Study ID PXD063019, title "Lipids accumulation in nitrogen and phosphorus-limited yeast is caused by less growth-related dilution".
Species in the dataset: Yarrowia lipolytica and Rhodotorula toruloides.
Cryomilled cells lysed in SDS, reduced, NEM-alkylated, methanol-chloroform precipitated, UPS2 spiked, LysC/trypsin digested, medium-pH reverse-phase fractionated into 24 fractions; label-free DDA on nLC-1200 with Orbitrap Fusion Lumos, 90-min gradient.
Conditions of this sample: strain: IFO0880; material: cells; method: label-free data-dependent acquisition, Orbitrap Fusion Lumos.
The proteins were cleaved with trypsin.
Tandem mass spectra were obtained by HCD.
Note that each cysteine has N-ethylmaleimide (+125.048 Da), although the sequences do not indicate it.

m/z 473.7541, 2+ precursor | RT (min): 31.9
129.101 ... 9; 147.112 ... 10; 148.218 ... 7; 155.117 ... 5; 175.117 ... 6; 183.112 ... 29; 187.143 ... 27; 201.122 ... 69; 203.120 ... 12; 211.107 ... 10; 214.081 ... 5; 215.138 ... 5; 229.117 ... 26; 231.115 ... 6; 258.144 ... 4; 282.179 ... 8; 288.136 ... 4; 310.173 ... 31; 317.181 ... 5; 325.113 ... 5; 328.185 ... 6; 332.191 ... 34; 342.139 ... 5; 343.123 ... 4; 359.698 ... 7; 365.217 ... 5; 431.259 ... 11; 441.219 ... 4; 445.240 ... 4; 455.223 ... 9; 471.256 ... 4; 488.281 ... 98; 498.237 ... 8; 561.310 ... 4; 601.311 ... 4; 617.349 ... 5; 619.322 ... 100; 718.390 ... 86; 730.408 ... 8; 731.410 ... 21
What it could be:
1) EVVMGVGQK (almost certain)
Elemental formula: C40H71N11O13S; Monoisotopic mass: 945.4954 Da; Mass error: -1.8 ppm; Matched intensity: 76%; Bonds covered: 6 of 8; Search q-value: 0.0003; Observed mass: 945.494 Da
Peaks accounted for:
* 147.112 = y1
* 332.191 = y3
* 431.259 = y4
* 488.281 = y5
* 619.322 = y6
* 718.390 = y7
* 359.698 = y7(2+)
* 229.117 = b2
* 328.185 = b3
* 129.101 = y1-18
* 258.144 = y2-17
* 471.256 = y5-17
* 211.107 = b2-18
* 310.173 = b3-18
* 441.219 = b4-18
* 498.237 = b5-18
* 201.122 = a2
* 203.120 = int. VM-28
* 231.115 = int. VM
* 288.136 = int. VMG